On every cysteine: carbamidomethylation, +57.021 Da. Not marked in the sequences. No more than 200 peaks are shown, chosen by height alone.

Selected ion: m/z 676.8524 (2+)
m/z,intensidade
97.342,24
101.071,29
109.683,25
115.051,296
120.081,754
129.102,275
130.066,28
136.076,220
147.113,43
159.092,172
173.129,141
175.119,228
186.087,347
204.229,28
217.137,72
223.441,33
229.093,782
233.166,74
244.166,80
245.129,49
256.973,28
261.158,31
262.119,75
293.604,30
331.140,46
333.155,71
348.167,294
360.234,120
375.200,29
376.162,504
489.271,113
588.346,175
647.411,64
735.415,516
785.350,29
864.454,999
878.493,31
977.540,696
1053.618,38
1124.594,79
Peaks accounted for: 175.119 [y1 +R]; 360.234 [y3 +GK]; 489.271 [y4 +E]; 588.346 [y5 +V]; 735.415 [y6 +F]; 864.454 [y7 +E]; 977.540 [y8 +L]; 1124.594 [y9 +F]; 115.051 [b1 +(+43.01)-A]; 229.093 [b2 +N]; 376.162 [b3 +F]; 348.167 [a3]; 233.166 [int(FL-CO)]; 261.158 [int(FL)]; 262.119 [int(NF)]; 375.200 [int(NFL)]; 120.081 [imm F]
Peptide matches:
1) (+43.01)-ANFLEFVEGKR: high, 85%
2) another sequence or form: very low, 15%
Modified residues: carbamylation on the N-terminus
Formula: C61H93N17O18
Error: +1.3 ppm
Backbone bonds with an ion: 9 of 10
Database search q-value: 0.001
Protein: Myo-inositol-1-phosphate synthase (ino, A0A060HMU4)
Protein positions: 355-365
Precursor neutral mass: 1351.690 Da
Order not shown by the fragments: G9-K10

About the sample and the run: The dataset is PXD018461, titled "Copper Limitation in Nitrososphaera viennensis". The sample under study is from Nitrososphaera viennensis EN76. The study examines how the soil ammonia-oxidizing archaeon Nitrososphaera viennensis responds to copper limitation induced by the chelator TETA. Transcriptomics compared copper-limited and copper-replete cultures. Proteomics covered only two copper-limited cultures harvested on day 13, with no control proteomes. Experimental condition: strain: EN76; material: cells; treatment: copper limitation (TETA chelator); time: 13 days; extract: TRIzol protein extract. Peptides were generated by digestion with trypsin. Run on Q Exactive Plus. Charge deconvolution was applied to those fragments whose charge was readable.